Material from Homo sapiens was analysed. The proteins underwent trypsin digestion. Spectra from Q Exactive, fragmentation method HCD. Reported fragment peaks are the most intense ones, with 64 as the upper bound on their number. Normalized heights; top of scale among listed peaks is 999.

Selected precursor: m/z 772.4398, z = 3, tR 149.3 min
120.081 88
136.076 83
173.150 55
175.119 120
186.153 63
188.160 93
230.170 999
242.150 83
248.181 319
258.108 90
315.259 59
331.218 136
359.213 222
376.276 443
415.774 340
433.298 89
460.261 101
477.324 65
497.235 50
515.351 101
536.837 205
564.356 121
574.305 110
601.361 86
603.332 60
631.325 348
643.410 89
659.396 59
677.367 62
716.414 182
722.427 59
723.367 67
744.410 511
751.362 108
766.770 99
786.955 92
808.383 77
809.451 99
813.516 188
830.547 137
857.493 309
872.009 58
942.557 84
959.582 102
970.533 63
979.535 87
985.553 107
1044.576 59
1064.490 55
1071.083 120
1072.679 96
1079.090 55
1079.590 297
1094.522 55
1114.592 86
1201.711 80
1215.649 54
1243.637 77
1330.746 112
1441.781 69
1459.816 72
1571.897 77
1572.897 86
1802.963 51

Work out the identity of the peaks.
376.276	y(1)
830.547	y(5)
415.774	y(5)^2+
959.582	y(6)
536.837	y(7)^2+
1201.711	y(8)
601.361	y(8)^2+
1330.746	y(9)
1571.897	y(11)
359.213	b(1)
460.261	b(2)
574.305	b(3)
631.325	b(4)
744.410	b(5)
857.493	b(6)
985.553	b(7)
1114.592	b(8)
1243.637	b(9)
515.351	y(2)-NH3
643.410	y(3)-NH3
813.516	y(5)-NH3
942.557	y(6)-NH3
1441.781	y(10)-NH3
331.218	a(1)
603.332	a(4)
716.414	a(5)
1215.649	a(9)
242.150	int(LQ)
258.108	int(QE)
230.170	tag ion
1572.897	y(11) isotope

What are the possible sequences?
[+229.1629]-ETNGLLQEELEGLQRK[+229.1629]
Confidence in the match: high, 99%

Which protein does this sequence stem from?
Mitotic spindle assembly checkpoint protein MAD1 (MAD1L1, Q9Y6D9), residues 274 to 289.